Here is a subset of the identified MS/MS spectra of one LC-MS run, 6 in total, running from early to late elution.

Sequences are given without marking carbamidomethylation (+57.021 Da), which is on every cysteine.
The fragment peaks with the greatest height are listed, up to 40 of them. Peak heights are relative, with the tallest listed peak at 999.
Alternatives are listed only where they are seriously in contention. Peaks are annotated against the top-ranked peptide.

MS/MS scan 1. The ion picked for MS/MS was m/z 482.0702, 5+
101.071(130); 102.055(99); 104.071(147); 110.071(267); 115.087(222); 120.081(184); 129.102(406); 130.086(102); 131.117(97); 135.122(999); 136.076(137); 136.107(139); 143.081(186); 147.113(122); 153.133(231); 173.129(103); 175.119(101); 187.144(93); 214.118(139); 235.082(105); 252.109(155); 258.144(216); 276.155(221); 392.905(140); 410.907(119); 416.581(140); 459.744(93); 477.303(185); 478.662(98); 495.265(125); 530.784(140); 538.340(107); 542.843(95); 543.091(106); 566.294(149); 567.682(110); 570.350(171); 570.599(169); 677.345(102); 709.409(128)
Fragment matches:
| m/z | ion |
|---|---|
| 101.07 | immonium Q |
| 102.06 | immonium E |
| 110.07 | immonium H |
| 129.10 | y1-H2O |
| 130.09 | y1-NH3 |
| 147.11 | y1 |
| 214.12 | internal AAA |
| 235.08 | b2-NH3 |
| 252.11 | b2 |
| 258.14 | y2-H2O |
| 276.16 | y2 |
| 459.74 | y8++ |
| 478.66 | parent-NH3^5 |
| 495.27 | y9++ |
| 530.78 | y10++ |
| 677.35 | y6 |
| 709.41 | b14++ |
Suggested sequence: NHKLRVDKAAAAAAALQAKSDEK, 0.90
Source protein: Large ribosomal subunit protein uL4 (RPL4, P36578)

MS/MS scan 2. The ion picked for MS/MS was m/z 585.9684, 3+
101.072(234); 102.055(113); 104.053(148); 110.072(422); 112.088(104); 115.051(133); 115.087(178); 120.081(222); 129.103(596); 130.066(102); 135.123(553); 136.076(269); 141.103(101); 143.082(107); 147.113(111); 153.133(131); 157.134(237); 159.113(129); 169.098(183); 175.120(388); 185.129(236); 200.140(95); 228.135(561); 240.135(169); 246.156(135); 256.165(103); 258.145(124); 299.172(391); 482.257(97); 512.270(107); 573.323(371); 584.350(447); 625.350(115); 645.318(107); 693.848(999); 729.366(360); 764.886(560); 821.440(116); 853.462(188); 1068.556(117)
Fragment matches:
| m/z | ion |
|---|---|
| 102.06 | immonium E |
| 112.09 | immonium R-NH3 |
| 115.05 | b1 |
| 129.10 | y1-H2O |
| 130.07 | y2-NH3++ |
| 147.11 | y1 |
| 200.14 | a2 |
| 228.14 | b2 |
| 240.14 | internal AAP |
| 256.17 | internal LAA |
| 258.15 | y2-H2O |
| 299.17 | b3 |
| 645.32 | y11++ |
| 693.85 | y12++ |
| 729.37 | y13++ |
| 764.89 | y14++ |
Suggested sequence: [Carbamyl]-ALAAPAAEEKEEAREK, 0.90
Source protein: Large neutral amino acids transporter small subunit 1 (SLC7A5, Q01650)

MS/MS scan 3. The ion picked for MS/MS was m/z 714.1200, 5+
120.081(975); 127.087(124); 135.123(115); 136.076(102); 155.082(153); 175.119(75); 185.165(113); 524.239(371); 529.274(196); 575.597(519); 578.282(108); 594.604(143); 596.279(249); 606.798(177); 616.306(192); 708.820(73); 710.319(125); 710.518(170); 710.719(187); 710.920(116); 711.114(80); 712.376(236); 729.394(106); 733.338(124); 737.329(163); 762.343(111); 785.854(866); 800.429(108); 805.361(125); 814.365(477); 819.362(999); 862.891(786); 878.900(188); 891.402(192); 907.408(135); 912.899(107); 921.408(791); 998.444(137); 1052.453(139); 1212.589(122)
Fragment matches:
| m/z | ion |
|---|---|
| 120.08 | immonium F |
| 127.09 | internal GP-CO |
| 136.08 | immonium Y |
| 155.08 | internal GP |
| 175.12 | y1 |
| 524.24 | y16+++ |
| 575.60 | y18+++ |
| 594.60 | y19+++ |
| 596.28 | y6 |
| 708.82 | y14++ |
| 710.32 | parent-H2O^5 |
| 710.52 | parent-NH3^5 |
| 710.72 | parent-NH3^5 isotope |
| 710.92 | parent-NH3^5 2nd isotope |
| 711.11 | parent-NH3^5 3rd isotope |
| 733.34 | b8 |
| 737.33 | y15++ |
| 762.34 | b17++ |
| 785.85 | y16++ |
| 805.36 | y17-H2O++ |
| 814.37 | y17++ |
| 819.36 | b18++ |
| 862.89 | y18++ |
| 891.40 | y19++ |
| 912.90 | b20-NH3++ |
| 921.41 | b20++ |
| 998.44 | b22++ |
| 1052.45 | b11 |
Suggested sequence: SGRGGNFGFGDSRGGGGNFGPGPGSNFRGGSDGYGSGR isolated at M+1, 0.90
Source protein: Heterogeneous nuclear ribonucleoproteins A2/B1 (HNRNPA2B1, P22626)

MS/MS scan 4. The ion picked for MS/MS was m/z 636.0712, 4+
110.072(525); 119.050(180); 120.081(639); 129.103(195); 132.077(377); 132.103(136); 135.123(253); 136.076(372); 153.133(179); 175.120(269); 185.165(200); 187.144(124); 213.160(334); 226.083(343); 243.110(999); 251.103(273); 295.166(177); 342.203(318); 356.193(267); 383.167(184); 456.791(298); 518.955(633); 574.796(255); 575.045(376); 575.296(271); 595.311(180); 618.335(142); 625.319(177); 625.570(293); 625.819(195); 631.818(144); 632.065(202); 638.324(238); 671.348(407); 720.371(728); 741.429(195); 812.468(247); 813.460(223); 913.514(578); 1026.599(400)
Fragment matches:
| m/z | ion |
|---|---|
| 110.07 | immonium H |
| 120.08 | immonium F |
| 175.12 | y1 |
| 243.11 | internal AGN |
| 356.19 | internal QIN |
| 383.17 | b3 |
| 456.79 | y7++ |
| 518.96 | y13+++ |
| 574.80 | y20++++ |
| 575.05 | y20++++ isotope |
| 575.30 | y20++++ 2nd isotope |
| 595.31 | y16+++ |
| 631.82 | parent-NH3++++ |
| 632.07 | parent-NH3++++ isotope |
| 638.32 | y17+++ |
| 671.35 | y18+++ |
| 720.37 | y19+++ |
Suggested sequence: [Carbamyl]-TTHFVEGGDAGNREDQINRLIR, 0.90
Source protein: Large ribosomal subunit protein uL30 (RPL7, P18124)

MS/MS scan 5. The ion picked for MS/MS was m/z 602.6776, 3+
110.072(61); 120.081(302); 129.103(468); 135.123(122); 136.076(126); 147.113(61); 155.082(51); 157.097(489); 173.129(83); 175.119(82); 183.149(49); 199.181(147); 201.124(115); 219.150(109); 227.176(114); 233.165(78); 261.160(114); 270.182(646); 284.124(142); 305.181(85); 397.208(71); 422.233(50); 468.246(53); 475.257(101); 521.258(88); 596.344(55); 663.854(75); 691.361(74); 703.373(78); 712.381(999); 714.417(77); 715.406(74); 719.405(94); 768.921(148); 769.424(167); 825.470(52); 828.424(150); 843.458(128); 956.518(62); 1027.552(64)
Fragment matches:
| m/z | ion |
|---|---|
| 110.07 | immonium H |
| 129.10 | a1 |
| 147.11 | y1 |
| 155.08 | internal PG |
| 157.10 | b1 |
| 199.18 | internal LL-CO |
| 227.18 | internal LL |
| 270.18 | b2 |
| 284.12 | internal PGE |
| 305.18 | y3 |
| 397.21 | internal LPGE |
| 468.25 | internal PGELA |
| 475.26 | y14+++ |
| 521.26 | y5 |
| 596.34 | internal PGELAK |
| 663.85 | y13++ |
| 691.36 | y7 |
| 703.37 | y14-H2O++ |
| 712.38 | y14++ |
| 768.92 | y15++ |
| 769.42 | y15++ isotope |
| 825.47 | y16++ |
| 828.42 | y8 |
| 956.52 | y9 |
| 1027.55 | y10 |
Suggested sequence: [Carbamyl]-LLLPGELAKHAVSEGTK, 0.99

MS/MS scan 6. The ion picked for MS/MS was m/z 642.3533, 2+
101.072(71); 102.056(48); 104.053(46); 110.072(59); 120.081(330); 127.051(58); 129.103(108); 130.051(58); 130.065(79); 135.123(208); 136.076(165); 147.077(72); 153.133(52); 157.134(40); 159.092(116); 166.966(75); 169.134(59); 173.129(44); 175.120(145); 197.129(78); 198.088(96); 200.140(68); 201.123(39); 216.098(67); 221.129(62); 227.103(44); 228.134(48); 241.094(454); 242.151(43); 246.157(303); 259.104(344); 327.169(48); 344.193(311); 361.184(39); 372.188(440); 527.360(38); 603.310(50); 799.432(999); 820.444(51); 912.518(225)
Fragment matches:
| m/z | ion |
|---|---|
| 102.06 | immonium E |
| 169.13 | internal PV-CO |
| 175.12 | y1 |
| 197.13 | internal PV |
| 200.14 | internal NI-CO |
| 228.13 | internal NI |
| 241.09 | b2-H2O |
| 246.16 | y2 |
| 259.10 | b2 |
| 344.19 | a3 |
| 361.18 | y3 |
| 372.19 | b3 |
| 603.31 | y5 |
| 799.43 | y7 |
| 912.52 | y8 |
Suggested sequence: [Carbamyl]-TNIIPVIEDAR, 0.85; or [Carbamyl]-TNIIPVLEDAR, 0.15

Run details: Species of origin: Homo sapiens. Proteomic profiling of the brain-metastatic breast cancer cell line 231-BR, looking for biomarkers and therapeutic targets of brain metastasis. The runs appear to be fractions or samples (S1-S4) with replicate injections. Q-Exactive Plus LC-MS/MS proteomics of cell lysate; S1-S4 are fractions or sample sets, with 'Neg' and 'Pos' probably denoting set labels. Protease used: trypsin. Fragmentation method: HCD.